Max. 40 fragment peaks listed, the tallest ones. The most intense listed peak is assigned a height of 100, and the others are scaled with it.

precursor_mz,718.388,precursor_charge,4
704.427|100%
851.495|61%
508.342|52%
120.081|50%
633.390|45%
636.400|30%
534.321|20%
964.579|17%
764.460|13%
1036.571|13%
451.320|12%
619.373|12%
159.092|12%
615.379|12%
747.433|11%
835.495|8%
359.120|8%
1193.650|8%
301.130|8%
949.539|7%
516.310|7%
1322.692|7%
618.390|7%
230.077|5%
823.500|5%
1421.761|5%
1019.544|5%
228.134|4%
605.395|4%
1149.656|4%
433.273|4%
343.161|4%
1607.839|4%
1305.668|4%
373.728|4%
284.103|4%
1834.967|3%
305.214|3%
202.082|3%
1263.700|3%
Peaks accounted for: y1+ 451.320; y2+ 508.342; y3+ 636.400; y4+ 764.460; y5+ 835.495; y6+ 949.539; y7+ 1036.571; y8+ 1149.656; y9+ 1263.700; b2+ 433.273; b3+ 534.321; b4+ 633.390; b5+ 704.427; b6+ 851.495; b7+ 964.579; b9+ 1193.650; b10+ 1322.692; b11+ 1421.761; b12+ 1607.839; b14+ 1834.967; y3-H2O+ 618.390; y3-NH3+ 619.373; y4-NH3+ 747.433; y7-NH3+ 1019.544; b3-H2O+ 516.310; b4-H2O+ 615.379; b10-NH3+ 1305.668; a4+ 605.395; a6+ 823.500; internal-SN 202.082; internal-LN 228.134; internal-ND 230.077; internal-WN 301.130; internal-LND 343.161; internal-NDE 359.120; imm(F) 120.081; imm(W) 159.092; cleaved tag 305.214
Suggested sequence: [TMTpro]-GATVAFLNDEVWNLSNAQQGK[TMTpro]
Estimated probability: 99%
Bond coverage: 18 of 20
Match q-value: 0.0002
Stretches of unproven order: G1-A2, N8-D9

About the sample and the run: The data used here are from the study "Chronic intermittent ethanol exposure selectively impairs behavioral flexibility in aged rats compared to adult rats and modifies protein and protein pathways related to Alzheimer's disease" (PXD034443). Species of origin: Rattus norvegicus. For digestion, trypsin was used. The instrument was Q Exactive HF.